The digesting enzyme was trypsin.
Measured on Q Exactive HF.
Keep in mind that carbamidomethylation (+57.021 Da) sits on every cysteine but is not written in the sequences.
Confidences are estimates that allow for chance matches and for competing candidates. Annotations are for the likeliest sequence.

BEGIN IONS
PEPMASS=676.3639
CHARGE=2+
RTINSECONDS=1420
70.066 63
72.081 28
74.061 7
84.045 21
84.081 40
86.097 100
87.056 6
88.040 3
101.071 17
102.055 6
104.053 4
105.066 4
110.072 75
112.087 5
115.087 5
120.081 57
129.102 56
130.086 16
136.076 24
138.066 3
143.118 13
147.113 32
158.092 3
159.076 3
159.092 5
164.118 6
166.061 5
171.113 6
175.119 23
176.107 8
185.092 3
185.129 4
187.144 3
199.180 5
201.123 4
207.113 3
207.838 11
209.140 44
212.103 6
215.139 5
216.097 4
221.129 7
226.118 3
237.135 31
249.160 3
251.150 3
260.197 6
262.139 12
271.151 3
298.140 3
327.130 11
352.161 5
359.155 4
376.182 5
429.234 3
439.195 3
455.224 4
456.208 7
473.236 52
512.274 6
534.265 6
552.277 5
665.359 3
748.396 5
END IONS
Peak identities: 147.113 (y1); 262.139 (y2); 376.182 (y3); 473.236 (y4); 237.135 (b2); 352.161 (b3); 439.195 (b4); 552.277 (b5); 665.359 (b6); 129.102 (y1-H2O); 130.086 (y1-NH3); 359.155 (y3-NH3); 455.224 (y4-H2O); 456.208 (y4-NH3); 534.265 (b5-H2O); 748.396 (b7-H2O); 209.140 (a2); 187.144 (internal IT-CO); 201.123 (internal SL); 212.103 (internal PN); 215.139 (internal IT); 327.130 (internal PND); 429.234 (internal DSLI); 70.066 (imm(P)); 72.081 (imm(V)); 74.061 (imm(T)); 84.081 (imm(K-NH3)); 86.097 (imm(L/I)); 87.056 (imm(N)); 88.040 (imm(D)); 110.072 (imm(H))
What it could be:
1) HVDSLITIPNDK [0.99]
Chemical formula: C59H98N16O20; Share of listed intensity explained: 70%; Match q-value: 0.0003; Observed mass: 1350.713 Da; Residues the ladder does not order: H1-V2, T7-I8